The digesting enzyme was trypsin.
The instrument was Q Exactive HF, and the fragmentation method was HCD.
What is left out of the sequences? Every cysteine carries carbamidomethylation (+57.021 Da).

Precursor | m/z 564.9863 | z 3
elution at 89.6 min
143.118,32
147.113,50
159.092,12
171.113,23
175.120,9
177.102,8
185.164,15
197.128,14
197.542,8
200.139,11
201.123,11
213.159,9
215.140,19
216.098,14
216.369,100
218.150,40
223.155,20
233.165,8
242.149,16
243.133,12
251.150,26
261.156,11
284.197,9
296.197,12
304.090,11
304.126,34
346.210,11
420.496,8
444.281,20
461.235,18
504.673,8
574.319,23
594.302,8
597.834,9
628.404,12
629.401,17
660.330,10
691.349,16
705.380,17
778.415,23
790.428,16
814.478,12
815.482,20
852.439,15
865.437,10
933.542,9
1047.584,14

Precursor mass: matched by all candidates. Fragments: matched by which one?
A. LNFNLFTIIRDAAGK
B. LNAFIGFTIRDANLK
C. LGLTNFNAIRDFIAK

Option: C; peptide: LGLTNFNAIRDFIAK. The b and y ions that match come to 4 for A, 2 for B and 9 for C.

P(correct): 99%
Fragment annotation: {"147.113": "y1", "218.150": "y2", "933.542": "y8", "1047.584": "y9", "597.834": "y10²⁺", "705.380": "y12²⁺", "790.428": "y14²⁺", "171.113": "b2", "284.197": "b3", "200.139": "y2-H2O", "201.123": "y2-NH3", "143.118": "a2"}